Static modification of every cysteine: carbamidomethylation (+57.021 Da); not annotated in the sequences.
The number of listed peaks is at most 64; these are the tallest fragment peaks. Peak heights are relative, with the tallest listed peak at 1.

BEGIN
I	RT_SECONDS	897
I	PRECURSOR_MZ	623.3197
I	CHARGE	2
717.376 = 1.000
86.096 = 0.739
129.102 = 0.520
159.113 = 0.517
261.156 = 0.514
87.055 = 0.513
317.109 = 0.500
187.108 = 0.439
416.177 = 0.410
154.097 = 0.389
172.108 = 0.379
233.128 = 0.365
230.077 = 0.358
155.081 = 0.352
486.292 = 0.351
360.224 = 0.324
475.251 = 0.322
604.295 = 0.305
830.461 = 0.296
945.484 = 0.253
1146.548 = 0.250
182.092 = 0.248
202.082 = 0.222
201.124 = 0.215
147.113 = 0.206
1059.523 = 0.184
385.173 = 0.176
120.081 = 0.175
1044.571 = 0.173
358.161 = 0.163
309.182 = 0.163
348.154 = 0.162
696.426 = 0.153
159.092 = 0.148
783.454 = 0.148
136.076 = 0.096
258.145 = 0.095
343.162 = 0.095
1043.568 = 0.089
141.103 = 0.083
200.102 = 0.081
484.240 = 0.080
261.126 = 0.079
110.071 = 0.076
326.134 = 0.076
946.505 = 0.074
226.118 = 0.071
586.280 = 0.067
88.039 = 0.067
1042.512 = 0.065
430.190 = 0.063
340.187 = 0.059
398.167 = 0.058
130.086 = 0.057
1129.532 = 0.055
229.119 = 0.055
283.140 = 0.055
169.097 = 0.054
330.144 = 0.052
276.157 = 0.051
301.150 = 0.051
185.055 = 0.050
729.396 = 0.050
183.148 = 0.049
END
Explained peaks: 147.113 (y1); 261.156 (y2); 360.224 (y3); 475.251 (y4); 604.295 (y5); 717.376 (y6); 830.461 (y7); 945.484 (y8); 1059.523 (y9); 187.108 (b2); 301.150 (b3); 416.177 (b4); 129.102 (y1-H2O); 130.086 (y1-NH3); 586.280 (y5-H2O); 1042.512 (y9-NH3); 1129.532 (y10-NH3); 169.097 (b2-H2O); 283.140 (b3-H2O); 398.167 (b4-H2O); 159.113 (a2); 201.124 (internal DI-CO); 202.082 (internal SN); 229.119 (internal DI); 230.077 (internal ND); 317.109 (internal SND); 343.162 (internal NDI); 358.161 (internal LED); 430.190 (internal SNDI); 86.096 (immonium L/I); 87.055 (immonium N); 88.039 (immonium D)
Assignment: VSNDILEDVNK (prob. 0.99)
Formula: C52H88N14O21
Monoisotopic mass: 1244.6248 Da
Precursor mass error: +0.0 ppm
Cleavages seen: 9 of 10
Precursor neutral mass: 1244.625 Da
Residues whose order the peaks leave open: V1-S2

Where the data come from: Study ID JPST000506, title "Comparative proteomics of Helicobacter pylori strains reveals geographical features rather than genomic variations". Recorded for this sample: organism: Helicobacter pylori. Proteolysis was carried out with trypsin.